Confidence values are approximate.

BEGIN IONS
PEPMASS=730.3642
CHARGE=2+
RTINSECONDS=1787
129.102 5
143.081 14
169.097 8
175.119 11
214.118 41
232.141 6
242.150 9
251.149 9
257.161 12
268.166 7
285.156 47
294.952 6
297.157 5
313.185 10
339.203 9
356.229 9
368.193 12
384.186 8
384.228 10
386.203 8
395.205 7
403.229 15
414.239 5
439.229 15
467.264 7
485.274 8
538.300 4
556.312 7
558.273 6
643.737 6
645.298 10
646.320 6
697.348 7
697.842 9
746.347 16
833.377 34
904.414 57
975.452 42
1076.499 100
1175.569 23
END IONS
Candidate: AAAAVTAASTSYYGR 0.99
Modifications: none | Intensity explained: 78% | Protein match: RNA-binding protein 4 (RBM4, Q9BWF3) | Position in protein: 292-306 | Precursor neutral mass: 1458.714 Da
Peak identities: [(175.119, "y1"), (232.141, "y2"), (395.205, "y3"), (558.273, "y4"), (645.298, "y5"), (746.347, "y6"), (833.377, "y7"), (904.414, "y8"), (975.452, "y9"), (1076.499, "y10"), (1175.569, "y11"), (143.081, "b2"), (214.118, "b3"), (285.156, "b4"), (384.228, "b5"), (485.274, "b6"), (556.312, "b7"), (467.264, "b6-H2O"), (538.300, "b7-H2O"), (257.161, "a4"), (356.229, "a5"), (242.150, "int AAV"), (313.185, "int AAAV")]

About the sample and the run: Taxon: Homo sapiens. Spectra were acquired by HCD fragmentation.